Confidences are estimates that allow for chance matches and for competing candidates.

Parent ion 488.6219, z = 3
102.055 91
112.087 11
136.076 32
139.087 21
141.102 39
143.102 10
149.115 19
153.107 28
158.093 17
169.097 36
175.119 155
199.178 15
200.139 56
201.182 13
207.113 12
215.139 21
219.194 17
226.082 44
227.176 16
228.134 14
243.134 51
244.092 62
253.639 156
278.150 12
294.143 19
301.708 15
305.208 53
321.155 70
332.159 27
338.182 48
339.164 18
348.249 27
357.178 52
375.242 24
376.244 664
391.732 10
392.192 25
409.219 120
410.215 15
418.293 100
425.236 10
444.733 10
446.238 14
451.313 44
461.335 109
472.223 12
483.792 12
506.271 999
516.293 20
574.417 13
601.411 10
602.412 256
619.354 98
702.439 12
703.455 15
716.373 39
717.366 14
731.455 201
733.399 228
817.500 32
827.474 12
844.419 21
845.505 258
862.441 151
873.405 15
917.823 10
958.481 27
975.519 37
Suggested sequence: [iTRAQ8plex]-AILQ[Deamidated]NLPAYR
Assignment confidence: almost certain
Chemical formula: C60[13C]7H110N17[15N]O18; Calculated monoisotopic mass: 1462.8451 Da; Error: -0.8 ppm; Bond coverage: 9 of 9; Organism: Phaeodactylum tricornutum; Measured neutral mass: 1462.844 Da; Residues whose order the peaks leave open: none
Marked peaks: 175.119 -> y1, 338.182 -> y2, 409.219 -> y3, 506.271 -> y4, 253.639 -> y4 2+, 619.354 -> y5, 733.399 -> y6, 862.441 -> y7, 975.519 -> y8, 376.244 -> b1, 602.412 -> b3, 731.455 -> b4, 845.505 -> b5, 158.093 -> y1-NH3, 321.155 -> y2-NH3, 392.192 -> y3-NH3, 716.373 -> y6-NH3, 348.249 -> a1, 461.335 -> a2, 574.417 -> a3, 141.102 -> internal-PA-CO, 169.097 -> internal-PA, 199.178 -> internal-IL-CO, 200.139 -> internal-NL-CO, 215.139 -> internal-LQ[Deamidated]-CO, 227.176 -> internal-IL, 228.134 -> internal-NL, 243.134 -> internal-LQ[Deamidated], 244.092 -> internal-Q[Deamidated]N, 332.159 -> internal-PAY, 357.178 -> internal-LQ[Deamidated]N, 112.087 -> imm(R-NH3), 136.076 -> imm(Y)

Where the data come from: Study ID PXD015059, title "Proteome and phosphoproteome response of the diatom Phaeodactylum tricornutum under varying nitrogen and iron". Sampled organism(s): Phaeodactylum tricornutum. Digest: trypsin. These spectra were measured on LTQ Orbitrap Velos.